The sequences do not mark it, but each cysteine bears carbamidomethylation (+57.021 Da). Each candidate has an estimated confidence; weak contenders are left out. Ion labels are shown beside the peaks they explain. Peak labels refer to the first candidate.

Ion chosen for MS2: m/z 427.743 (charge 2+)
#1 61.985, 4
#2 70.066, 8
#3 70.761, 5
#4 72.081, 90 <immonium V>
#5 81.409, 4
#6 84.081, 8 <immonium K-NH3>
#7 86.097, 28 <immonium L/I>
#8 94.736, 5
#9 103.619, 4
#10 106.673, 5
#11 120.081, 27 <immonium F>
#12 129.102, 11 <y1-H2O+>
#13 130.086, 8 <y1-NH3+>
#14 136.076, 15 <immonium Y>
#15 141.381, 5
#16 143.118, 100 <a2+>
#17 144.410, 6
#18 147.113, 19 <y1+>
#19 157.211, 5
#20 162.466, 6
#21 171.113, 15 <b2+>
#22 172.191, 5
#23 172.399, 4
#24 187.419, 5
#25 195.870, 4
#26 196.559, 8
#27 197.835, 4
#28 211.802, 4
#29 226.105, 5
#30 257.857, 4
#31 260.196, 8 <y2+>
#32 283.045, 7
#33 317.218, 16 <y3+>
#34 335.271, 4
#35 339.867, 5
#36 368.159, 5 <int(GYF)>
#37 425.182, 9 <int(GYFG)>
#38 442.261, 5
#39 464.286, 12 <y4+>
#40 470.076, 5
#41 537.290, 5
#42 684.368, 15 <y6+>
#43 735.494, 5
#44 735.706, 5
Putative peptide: AVGYFGLK (99%)
Modified residues: none
Formula: C42H63N9O10
Calculated monoisotopic mass: 853.4698 Da
Bond coverage: 5 of 7
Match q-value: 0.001
From protein: Endoplasmic reticulum resident protein 27 (erp27, A0A671YHN1)

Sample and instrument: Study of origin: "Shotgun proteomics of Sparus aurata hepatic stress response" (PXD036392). The sample is from Sparus aurata. Conditions of this sample: material: liver; trial: overcrowding; time: 54 days. The sample was digested using trypsin. Recorded on Q Exactive.